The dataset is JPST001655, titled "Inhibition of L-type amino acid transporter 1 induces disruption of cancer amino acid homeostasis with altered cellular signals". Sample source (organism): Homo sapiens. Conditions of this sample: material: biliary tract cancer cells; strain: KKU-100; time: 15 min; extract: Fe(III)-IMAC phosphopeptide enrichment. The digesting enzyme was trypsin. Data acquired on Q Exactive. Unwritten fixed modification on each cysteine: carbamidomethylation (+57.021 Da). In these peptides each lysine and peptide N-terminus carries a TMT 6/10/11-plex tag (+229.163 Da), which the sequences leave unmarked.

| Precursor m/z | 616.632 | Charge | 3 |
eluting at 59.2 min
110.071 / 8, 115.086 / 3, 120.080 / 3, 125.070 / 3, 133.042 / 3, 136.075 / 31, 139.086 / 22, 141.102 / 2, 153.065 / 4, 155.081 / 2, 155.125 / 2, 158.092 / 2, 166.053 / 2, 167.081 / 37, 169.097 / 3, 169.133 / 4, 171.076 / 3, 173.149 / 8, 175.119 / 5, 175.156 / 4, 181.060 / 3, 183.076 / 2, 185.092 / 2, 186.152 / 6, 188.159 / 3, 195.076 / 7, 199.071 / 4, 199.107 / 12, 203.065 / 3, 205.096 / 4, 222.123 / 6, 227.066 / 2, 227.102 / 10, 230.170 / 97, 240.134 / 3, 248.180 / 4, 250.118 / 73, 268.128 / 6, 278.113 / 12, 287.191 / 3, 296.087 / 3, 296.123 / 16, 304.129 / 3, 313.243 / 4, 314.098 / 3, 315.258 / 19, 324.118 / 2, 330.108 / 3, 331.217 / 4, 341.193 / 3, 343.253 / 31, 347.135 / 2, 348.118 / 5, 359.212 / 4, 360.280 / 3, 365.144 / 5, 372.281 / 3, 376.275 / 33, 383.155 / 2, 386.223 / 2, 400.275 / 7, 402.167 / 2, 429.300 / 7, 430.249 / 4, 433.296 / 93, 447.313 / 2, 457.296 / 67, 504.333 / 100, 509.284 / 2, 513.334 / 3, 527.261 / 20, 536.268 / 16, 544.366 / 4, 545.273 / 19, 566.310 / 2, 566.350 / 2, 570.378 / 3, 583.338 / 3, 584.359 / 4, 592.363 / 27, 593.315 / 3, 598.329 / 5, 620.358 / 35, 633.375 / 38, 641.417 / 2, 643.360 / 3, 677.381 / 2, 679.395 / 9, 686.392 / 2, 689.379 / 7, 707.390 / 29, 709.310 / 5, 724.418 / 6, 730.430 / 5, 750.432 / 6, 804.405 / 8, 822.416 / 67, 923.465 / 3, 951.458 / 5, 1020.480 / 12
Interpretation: LNYSDES[Phospho]PEAGK
Assignment confidence: secure
Lower-ranked matches: none in contention
Share of listed intensity explained: 70% | Cleavages seen: 11 of 11 | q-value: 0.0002 | Organism: Homo sapiens | Residues whose order the peaks leave open: none
Matched peaks:
- imm Y, 136.075
- int PE-28, 199.107
- int SD, 203.065
- int PE, 227.102
- intact tag, 230.170
- int NY-28, 250.118
- int NY, 278.113
- a1, 315.258
- b1, 343.253
- int NYS-18, 347.135
- int NYS, 365.144
- y1, 376.275
- a2, 429.300
- y2, 433.296
- b2, 457.296
- y3, 504.333
- a3, 592.363
- b3, 620.358
- y4, 633.375
- a4, 679.395
- b4-18, 689.379
- b4, 707.390
- y5, 730.430
- b5-18, 804.405
- b5, 822.416
- a6, 923.465
- b6, 951.458
- b7-98, 1020.480